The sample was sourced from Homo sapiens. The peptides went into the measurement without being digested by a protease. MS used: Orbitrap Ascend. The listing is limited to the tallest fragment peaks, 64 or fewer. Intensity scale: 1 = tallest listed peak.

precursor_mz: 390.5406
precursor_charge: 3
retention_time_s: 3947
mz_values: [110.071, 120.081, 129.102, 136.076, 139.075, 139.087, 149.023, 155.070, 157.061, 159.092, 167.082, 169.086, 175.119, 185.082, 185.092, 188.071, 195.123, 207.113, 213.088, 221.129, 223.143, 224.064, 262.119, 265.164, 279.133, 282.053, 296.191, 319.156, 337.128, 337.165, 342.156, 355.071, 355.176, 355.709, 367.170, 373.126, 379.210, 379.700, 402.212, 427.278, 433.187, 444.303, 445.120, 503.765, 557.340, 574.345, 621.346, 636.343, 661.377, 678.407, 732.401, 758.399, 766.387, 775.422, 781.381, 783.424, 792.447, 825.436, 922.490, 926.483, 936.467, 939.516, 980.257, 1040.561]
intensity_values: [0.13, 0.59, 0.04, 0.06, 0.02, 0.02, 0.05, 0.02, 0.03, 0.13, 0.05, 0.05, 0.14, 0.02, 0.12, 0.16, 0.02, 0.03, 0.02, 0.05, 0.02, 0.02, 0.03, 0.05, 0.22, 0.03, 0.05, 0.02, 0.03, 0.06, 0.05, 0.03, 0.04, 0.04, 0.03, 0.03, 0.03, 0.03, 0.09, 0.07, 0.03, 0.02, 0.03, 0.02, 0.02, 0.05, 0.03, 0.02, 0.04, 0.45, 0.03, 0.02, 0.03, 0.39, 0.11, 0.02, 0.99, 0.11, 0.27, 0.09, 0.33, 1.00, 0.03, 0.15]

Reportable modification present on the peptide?
No, nothing to report.

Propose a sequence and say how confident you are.
ETFNSFLRR
Reliability: very high, 99%

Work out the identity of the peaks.
120.081 is imm F, 175.119 is y1, 213.088 is b2-H2O, 262.119 is internal FN, 296.191 is y4^2, 427.278 is y3-NH3, 444.303 is y3, 574.345 is y4-NH3, 661.377 is y5-NH3, 678.407 is y5, 775.422 is y6-NH3, 792.447 is y6, 922.490 is y7-NH3, 939.516 is y7, 1040.561 is y8

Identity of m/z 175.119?
m/z 175.119 is identified as y1, representing the last residue (R), charge 1+.

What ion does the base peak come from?
You are looking at y7 at m/z 939.516, which corresponds to the last 7 residues (FNSFLRR), charge 1+.

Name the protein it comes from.
Sorting nexin-17 (SNX17, Q15036), residues 96 to 104.

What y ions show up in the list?
y1, y3, y4, y5, y6, y7 and y8.